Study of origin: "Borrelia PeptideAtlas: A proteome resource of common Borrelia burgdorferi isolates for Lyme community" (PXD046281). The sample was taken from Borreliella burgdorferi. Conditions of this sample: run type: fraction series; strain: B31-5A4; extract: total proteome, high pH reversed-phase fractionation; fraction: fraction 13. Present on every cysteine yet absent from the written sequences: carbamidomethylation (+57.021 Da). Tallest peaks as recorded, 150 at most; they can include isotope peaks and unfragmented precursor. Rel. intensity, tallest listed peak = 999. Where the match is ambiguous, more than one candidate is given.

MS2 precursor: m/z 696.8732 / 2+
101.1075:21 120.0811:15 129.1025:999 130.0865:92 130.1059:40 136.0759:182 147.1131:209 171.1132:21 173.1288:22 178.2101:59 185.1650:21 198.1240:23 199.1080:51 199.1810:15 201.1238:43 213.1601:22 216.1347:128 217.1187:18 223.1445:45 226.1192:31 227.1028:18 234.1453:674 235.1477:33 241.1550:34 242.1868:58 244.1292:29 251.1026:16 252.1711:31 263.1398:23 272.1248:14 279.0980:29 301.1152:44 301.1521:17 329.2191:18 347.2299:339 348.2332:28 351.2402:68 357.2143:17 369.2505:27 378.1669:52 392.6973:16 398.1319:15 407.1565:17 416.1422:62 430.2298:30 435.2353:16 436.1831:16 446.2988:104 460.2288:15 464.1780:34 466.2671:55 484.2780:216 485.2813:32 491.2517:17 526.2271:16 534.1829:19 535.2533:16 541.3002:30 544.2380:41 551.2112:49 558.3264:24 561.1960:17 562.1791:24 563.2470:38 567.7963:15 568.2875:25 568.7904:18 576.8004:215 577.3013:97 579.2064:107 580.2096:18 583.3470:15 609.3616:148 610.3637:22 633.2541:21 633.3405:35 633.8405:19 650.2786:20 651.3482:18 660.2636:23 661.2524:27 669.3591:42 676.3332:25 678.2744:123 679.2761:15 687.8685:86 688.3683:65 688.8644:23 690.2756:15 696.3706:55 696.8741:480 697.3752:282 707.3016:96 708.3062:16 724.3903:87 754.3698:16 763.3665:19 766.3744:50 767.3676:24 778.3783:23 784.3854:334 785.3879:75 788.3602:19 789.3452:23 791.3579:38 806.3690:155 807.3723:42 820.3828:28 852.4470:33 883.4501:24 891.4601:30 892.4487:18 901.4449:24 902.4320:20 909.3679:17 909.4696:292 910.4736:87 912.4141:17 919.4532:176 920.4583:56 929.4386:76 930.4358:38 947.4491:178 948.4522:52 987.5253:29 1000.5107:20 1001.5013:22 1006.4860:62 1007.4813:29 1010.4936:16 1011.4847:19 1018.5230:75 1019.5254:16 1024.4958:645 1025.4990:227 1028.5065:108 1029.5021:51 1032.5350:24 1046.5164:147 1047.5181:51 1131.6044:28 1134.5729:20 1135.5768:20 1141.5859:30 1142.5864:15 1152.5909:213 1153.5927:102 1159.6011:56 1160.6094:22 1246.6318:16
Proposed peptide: unidentified